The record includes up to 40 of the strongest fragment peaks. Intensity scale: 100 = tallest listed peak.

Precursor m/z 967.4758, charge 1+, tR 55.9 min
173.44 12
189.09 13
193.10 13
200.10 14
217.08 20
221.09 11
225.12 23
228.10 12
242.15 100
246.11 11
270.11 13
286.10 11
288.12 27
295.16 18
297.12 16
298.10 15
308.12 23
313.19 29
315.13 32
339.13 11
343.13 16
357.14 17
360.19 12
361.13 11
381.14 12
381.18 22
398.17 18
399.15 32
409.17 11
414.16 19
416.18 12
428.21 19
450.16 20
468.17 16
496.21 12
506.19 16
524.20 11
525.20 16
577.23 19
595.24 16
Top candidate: IQADTSGYL, probability 0.95
Modified residues: none
Theoretical neutral mass: 966.4658 Da
Explained intensity: 42%
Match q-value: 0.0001
Residues the ladder does not order: I1-Q2, T5-G7, Y8-L9
Matched peaks: 228.10 is int TSG-H2O | 242.15 is b2 | 246.11 is int TSG | 270.11 is int ADT-H2O | 288.12 is int ADT | 295.16 is y2 | 308.12 is int SGY | 313.19 is b3 | 315.13 is int QAD | 361.13 is int DTSG | 409.17 is int TSGY | 416.18 is int QADT | 428.21 is b4

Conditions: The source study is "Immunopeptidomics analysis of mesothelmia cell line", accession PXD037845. Organism(s): Homo sapiens. Prep note: protease digestion skipped. Recorded on Orbitrap Fusion.